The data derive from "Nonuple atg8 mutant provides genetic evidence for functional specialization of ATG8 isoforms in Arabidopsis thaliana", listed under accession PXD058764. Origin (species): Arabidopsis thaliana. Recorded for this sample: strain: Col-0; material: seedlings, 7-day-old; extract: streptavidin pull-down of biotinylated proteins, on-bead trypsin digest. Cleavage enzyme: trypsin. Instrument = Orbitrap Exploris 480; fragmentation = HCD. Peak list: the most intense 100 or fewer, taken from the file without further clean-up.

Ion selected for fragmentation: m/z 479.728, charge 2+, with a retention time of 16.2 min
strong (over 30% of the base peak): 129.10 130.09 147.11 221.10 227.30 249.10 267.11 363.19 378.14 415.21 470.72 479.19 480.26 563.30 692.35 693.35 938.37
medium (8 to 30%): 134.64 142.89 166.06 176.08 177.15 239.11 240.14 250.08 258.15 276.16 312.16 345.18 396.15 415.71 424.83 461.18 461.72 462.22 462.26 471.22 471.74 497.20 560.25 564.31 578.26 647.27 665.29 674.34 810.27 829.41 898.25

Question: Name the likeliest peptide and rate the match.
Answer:
* EHETVSEK	99%

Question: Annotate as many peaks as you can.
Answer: y(6) = 692.35, b(2)-H2O = 249.10, p-H2O^2 = 470.72, y(1) = 147.11, b(2) = 267.11, y(1)-H2O = 129.10, y(3) = 363.19, y(7)^2 = 415.21, y(5) = 563.30, y(1)-NH3 = 130.09, y(6)+i = 693.35, b(3)-H2O = 378.14, b(6)-H2O = 665.29, y(2)-H2O = 258.15, y(7)^2+i = 415.71, y(2) = 276.16, b(3) = 396.15, y(6)-H2O = 674.34, y(4) = 462.26, b(4) = 497.20, y(3)-H2O = 345.18, b(5)-H2O = 578.26, y(5)+i = 564.31, a(2) = 239.11, p-H2O^2+i = 471.22, y(7) = 829.41

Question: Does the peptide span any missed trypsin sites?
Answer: None.

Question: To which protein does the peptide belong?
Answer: Similarity to heat shock protein (Q9FND5), residues 1678 to 1685; the same sequence is also encoded elsewhere (other genes: 5).

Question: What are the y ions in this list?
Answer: y1, y2, y3, y4, y5, y6 and y7.